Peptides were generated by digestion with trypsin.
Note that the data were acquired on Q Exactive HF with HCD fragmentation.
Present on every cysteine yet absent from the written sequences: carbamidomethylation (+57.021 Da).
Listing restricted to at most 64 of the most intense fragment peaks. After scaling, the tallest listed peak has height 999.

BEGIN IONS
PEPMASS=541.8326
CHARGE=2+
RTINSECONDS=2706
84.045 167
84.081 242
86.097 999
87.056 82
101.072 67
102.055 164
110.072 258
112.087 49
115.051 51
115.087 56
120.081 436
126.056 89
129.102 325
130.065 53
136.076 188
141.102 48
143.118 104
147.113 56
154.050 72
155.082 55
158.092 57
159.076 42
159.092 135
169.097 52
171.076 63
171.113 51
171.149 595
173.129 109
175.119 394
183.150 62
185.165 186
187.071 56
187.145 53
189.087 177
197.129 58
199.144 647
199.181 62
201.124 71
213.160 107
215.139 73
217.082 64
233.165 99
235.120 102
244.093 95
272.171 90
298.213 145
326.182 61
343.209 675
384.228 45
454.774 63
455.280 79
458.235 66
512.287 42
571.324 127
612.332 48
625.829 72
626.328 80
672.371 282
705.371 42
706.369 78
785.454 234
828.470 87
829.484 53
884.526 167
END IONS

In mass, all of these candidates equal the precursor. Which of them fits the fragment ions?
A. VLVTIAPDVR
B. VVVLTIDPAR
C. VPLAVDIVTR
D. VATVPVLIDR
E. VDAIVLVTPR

Final answer: B, VVVLTIDPAR. Matched b and y fragment ions: 2 for A, 9 for B, 2 for C, 2 for D and 2 for E.

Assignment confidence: 99%
Ion assignments:
86.10	immonium L/I
112.09	immonium R-NH3
141.10	internal PA-CO
158.09	y1-NH3
169.10	internal PA
171.15	a2
175.12	y1
185.17	internal VL-CO
187.15	internal LT-CO
197.13	internal LT-H2O
199.14	b2
213.16	internal VL
215.14	internal LT
298.21	b3
326.18	y3-NH3
343.21	y3
384.23	y7-H2O^2
458.24	y4
571.32	y5
672.37	y6
785.45	y7
884.53	y8